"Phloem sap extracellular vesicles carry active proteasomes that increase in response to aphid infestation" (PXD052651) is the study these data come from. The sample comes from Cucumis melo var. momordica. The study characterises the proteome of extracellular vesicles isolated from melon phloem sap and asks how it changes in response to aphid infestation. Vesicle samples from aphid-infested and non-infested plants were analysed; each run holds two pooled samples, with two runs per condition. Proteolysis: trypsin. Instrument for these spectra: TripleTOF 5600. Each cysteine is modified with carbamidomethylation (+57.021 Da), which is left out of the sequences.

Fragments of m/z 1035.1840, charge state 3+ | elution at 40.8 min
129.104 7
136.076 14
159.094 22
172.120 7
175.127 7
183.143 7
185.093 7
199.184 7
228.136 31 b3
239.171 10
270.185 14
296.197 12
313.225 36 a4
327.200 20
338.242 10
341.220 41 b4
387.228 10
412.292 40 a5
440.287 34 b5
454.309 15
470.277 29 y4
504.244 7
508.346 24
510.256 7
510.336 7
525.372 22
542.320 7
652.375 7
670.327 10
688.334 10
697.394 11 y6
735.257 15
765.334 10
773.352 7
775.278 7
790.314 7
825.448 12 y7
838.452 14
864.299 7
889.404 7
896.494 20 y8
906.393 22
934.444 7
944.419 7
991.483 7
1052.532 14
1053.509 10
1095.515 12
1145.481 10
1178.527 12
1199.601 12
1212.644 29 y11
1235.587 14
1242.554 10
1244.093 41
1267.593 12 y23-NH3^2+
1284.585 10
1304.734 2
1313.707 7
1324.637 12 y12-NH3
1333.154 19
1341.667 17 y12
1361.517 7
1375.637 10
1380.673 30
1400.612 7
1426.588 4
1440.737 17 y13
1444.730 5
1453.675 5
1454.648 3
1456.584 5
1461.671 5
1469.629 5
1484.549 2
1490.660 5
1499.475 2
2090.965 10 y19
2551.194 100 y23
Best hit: GLGLVLPFSEGGLM[Oxidation]EM[Oxidation]VESQTAQNLHVSK
Estimated probability: 0.90
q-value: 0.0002
Species: Cucumis melo
Neutral mass: 3102.530 Da